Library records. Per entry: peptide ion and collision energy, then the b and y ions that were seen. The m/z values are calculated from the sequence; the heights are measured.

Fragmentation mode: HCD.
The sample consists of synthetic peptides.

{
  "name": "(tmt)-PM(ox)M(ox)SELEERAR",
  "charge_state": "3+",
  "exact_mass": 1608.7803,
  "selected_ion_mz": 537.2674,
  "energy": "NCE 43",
  "peaks": [[175.1190, 55, "y1"], [201.6322, 40, "y3++"], [246.1561, 22, "y2"], [266.1535, 100, "y4++"], [327.2230, 3, "b1"], [330.6748, 5, "y5++"], [387.2169, 76, "y6++"], [402.2572, 9, "y3"], [451.7382, 25, "y7++"], [474.2584, 17, "b2"], [531.2997, 11, "y4"], [568.7719, 3, "y9++"], [621.2938, 2, "b3"], [660.3423, 10, "y5"], [708.3258, 2, "b4"], [837.3684, 3, "b5"], [989.5010, 3, "y8"]]
}

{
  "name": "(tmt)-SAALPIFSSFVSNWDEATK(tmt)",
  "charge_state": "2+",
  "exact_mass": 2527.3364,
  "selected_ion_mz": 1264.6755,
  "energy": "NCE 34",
  "peaks": [[317.2022, 7, "b1"], [376.2757, 14, "y1"], [388.2393, 14, "b2"], [459.2765, 69, "b3"], [477.3234, 12, "y2"], [548.3605, 13, "y3"], [572.3605, 100, "b4"], [669.4133, 5, "b5"], [677.4031, 22, "y4"], [782.4974, 15, "b6"], [792.4301, 8, "y5"], [929.5658, 9, "b7"], [978.5094, 7, "y6"], [978.9988, 2, "y15++"], [1016.5978, 5, "b8"], [1092.5522, 6, "y7"], [1103.6299, 3, "b9"], [1179.5844, 17, "y8"], [1278.6527, 7, "y9"], [1349.7666, 5, "b11"], [1425.7212, 3, "y10"], [1436.7987, 1, "b12"], [1512.7532, 4, "y11"], [1550.8416, 1, "b13"], [1599.7853, 5, "y12"], [1746.8536, 3, "y13"], [1851.9479, 1, "b15"], [1956.9905, 7, "y15"]]
}

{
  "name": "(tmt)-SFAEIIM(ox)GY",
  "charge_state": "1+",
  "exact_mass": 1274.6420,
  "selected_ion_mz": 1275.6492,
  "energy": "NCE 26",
  "peaks": [[317.2022, 3, "b1"], [386.1380, 2, "y3"], [464.2707, 8, "b2"], [499.2221, 1, "y4"], [535.3077, 12, "b3"], [664.3503, 51, "b4"], [777.4344, 94, "b5"], [890.5185, 100, "b6"], [959.4543, 2, "y8"], [1037.5538, 40, "b7"], [1094.5753, 23, "b8"]]
}

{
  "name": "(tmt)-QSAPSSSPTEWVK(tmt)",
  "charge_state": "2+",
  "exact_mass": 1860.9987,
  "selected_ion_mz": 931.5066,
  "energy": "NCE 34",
  "peaks": [[358.2288, 60, "b1"], [376.2757, 83, "y1"], [445.2608, 66, "b2"], [475.3441, 33, "y2"], [516.2979, 100, "b3"], [613.3507, 3, "b4"], [661.4235, 38, "y3"], [673.8613, 6, "y10++"], [700.3827, 10, "b5"], [709.3799, 2, "y11++"], [787.4147, 13, "b6"], [790.4661, 10, "y4"], [874.4468, 26, "b7"], [891.5137, 3, "y5"], [988.5665, 28, "y6"], [1072.5472, 3, "b9"], [1075.5985, 9, "y7"], [1162.6306, 6, "y8"], [1201.5898, 12, "b10"], [1249.6626, 4, "y9"], [1346.7153, 28, "y10"], [1387.6691, 4, "b11"], [1417.7524, 3, "y11"], [1504.7845, 7, "y12"]]
}

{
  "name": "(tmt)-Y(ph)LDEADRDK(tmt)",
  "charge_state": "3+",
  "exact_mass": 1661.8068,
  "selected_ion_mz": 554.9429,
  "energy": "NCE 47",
  "peaks": [[324.2055, 36, "y3++"], [376.2757, 87, "y1"], [417.2375, 17, "y5++"], [473.1999, 60, "b1"], [481.7589, 34, "y6++"], [491.3027, 44, "y2"], [586.2839, 25, "b2"], [701.3109, 100, "b3"], [830.3535, 19, "b4"], [1016.4175, 11, "b6"]]
}

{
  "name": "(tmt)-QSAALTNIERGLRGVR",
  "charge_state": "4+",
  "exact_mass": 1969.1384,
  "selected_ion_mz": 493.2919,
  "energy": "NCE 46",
  "peaks": [[175.1190, 40, "y1"], [271.8437, 9, "y7+++"], [274.1874, 3, "y2"], [300.7007, 1, "y5++"], [329.2114, 8, "y6++"], [331.2088, 18, "y3"], [358.2288, 48, "b1"], [390.5669, 2, "y10+++"], [407.2619, 5, "y7++"], [424.2495, 3, "y11+++"], [445.2608, 89, "b2"], [461.9442, 2, "y12+++"], [471.7832, 1, "y8++"], [485.6232, 2, "y13+++"], [487.3099, 4, "y4"], [509.3022, 1, "y14+++"], [516.2979, 100, "b3"], [528.3253, 2, "y9++"], [538.3129, 1, "y15+++"], [547.3196, 3, "b13+++"], [585.3467, 3, "y10++"], [587.3350, 81, "b4"], [599.3495, 2, "b15+++"], [635.8705, 6, "y11++"], [657.4155, 4, "y6"], [685.8831, 2, "b11++"], [692.4126, 3, "y12++"], [700.4191, 10, "b5"], [727.9312, 2, "y13++"], [742.4252, 1, "b12++"], [763.4497, 2, "y14++"], [801.4668, 3, "b6"], [806.9657, 2, "y15++"], [898.5206, 3, "b15++"], [915.5097, 2, "b7"]]
}

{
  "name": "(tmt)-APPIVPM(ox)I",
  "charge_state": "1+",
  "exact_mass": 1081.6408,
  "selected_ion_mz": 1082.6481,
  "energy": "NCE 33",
  "peaks": [[279.1373, 3, "y2"], [301.2073, 51, "b1"], [376.1901, 34, "y3"], [398.2601, 18, "b2"], [475.2585, 4, "y4"], [495.3128, 2, "b3"], [608.3969, 67, "b4"], [685.3953, 2, "y6"], [707.4653, 100, "b5"], [782.4481, 43, "y7"]]
}

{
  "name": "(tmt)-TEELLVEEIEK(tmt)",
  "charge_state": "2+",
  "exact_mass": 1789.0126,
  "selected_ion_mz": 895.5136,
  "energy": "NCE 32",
  "peaks": [[331.2179, 26, "b1"], [376.2757, 77, "y1"], [460.2605, 38, "b2"], [505.3183, 45, "y2"], [589.3031, 70, "b3"], [618.4024, 42, "y3"], [702.3871, 77, "b4"], [747.4450, 40, "y4"], [815.4712, 100, "b5"], [876.4876, 74, "y5"], [914.5396, 70, "b6"], [975.5560, 66, "y6"], [1043.5822, 40, "b7"], [1088.6400, 44, "y7"], [1172.6248, 49, "b8"], [1201.7241, 27, "y8"], [1285.7089, 23, "b9"], [1330.7667, 20, "y9"], [1414.7515, 26, "b10"], [1459.8093, 17, "y10"]]
}

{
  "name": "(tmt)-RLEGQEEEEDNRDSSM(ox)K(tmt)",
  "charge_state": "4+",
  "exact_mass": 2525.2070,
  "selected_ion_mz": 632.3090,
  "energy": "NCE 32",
  "peaks": [[314.7026, 10, "b3++"], [376.2757, 5, "y1"], [471.7639, 10, "b6++"], [536.2852, 10, "b7++"], [541.7767, 71, "y7++"], [599.2902, 5, "y8++"], [600.8065, 10, "b8++"], [610.6203, 10, "b13+++"], [663.8115, 5, "y9++"], [665.3278, 10, "b9++"], [722.8413, 100, "b10++"], [728.3328, 10, "y10++"], [792.8541, 5, "y11++"]]
}

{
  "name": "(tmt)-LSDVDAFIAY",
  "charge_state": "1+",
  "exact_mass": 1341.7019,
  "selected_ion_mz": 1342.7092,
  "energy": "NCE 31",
  "peaks": [[343.2543, 10, "b1"], [430.2863, 6, "b2"], [545.3132, 48, "b3"], [644.3817, 14, "b4"], [759.4086, 90, "b5"], [830.4457, 69, "b6"], [977.5141, 100, "b7"], [1090.5981, 49, "b8"], [1161.6353, 24, "b9"]]
}

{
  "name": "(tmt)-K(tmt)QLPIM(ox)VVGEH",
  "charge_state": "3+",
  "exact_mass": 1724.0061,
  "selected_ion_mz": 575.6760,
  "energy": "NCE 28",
  "peaks": [[156.0768, 100, "y1"], [285.1194, 6, "y2"], [294.2177, 6, "b1++"], [342.1408, 22, "y3"], [358.2470, 8, "b2++"], [414.7890, 36, "b3++"], [441.2092, 8, "y4"], [449.2286, 3, "y8++"], [463.3154, 3, "b4++"], [519.8574, 20, "b5++"], [587.4281, 2, "b1"], [593.3751, 38, "b6++"], [642.9093, 40, "b7++"], [692.4435, 27, "b8++"], [720.9543, 22, "b9++"], [785.4756, 52, "b10++"], [828.5707, 5, "b3"], [897.4499, 7, "y8"]]
}

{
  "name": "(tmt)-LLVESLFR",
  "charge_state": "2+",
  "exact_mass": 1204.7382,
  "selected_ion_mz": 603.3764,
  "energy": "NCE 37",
  "peaks": [[175.1190, 98, "y1"], [322.1874, 11, "y2"], [343.2543, 68, "b1"], [435.2714, 6, "y3"], [456.3383, 56, "b2"], [522.3035, 64, "y4"], [555.4067, 47, "b3"], [651.3461, 19, "y5"], [684.4493, 70, "b4"], [750.4145, 39, "y6"], [771.4814, 100, "b5"], [863.4985, 82, "y7"], [884.5654, 48, "b6"], [1031.6338, 27, "b7"]]
}

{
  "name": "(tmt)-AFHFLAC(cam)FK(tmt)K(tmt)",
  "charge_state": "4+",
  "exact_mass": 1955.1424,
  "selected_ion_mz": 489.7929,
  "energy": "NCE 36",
  "peaks": [[293.1710, 67, "b3++"], [301.2073, 28, "b1"], [366.7052, 24, "b4++"], [367.2704, 9, "y2++"], [376.2757, 15, "y1"], [423.2472, 5, "b5++"], [440.8047, 16, "y3++"], [448.2757, 96, "b2"], [458.7657, 3, "b6++"], [503.6319, 1, "y8+++"], [520.8200, 40, "y4++"], [556.3386, 100, "y5++"], [585.3347, 81, "b3"], [612.8806, 55, "y6++"], [686.4148, 18, "y7++"], [732.4031, 6, "b4"], [733.5336, 1, "y2"], [845.4871, 1, "b5"], [916.5242, 1, "b6"], [1111.6698, 1, "y5"]]
}

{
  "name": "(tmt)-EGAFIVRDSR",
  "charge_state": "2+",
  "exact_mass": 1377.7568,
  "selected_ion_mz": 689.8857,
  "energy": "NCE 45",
  "peaks": [[175.1190, 61, "y1"], [262.1510, 100, "y2"], [359.2128, 27, "b1"], [377.1779, 14, "y3"], [416.2343, 20, "b2"], [487.2714, 55, "b3"], [501.8003, 5, "b7++"], [559.3138, 8, "b8++"], [602.8298, 5, "b9++"], [634.3398, 92, "b4"], [747.4238, 43, "b5"], [846.4922, 13, "b6"], [1020.5585, 4, "y9"], [1117.6204, 3, "b8"]]
}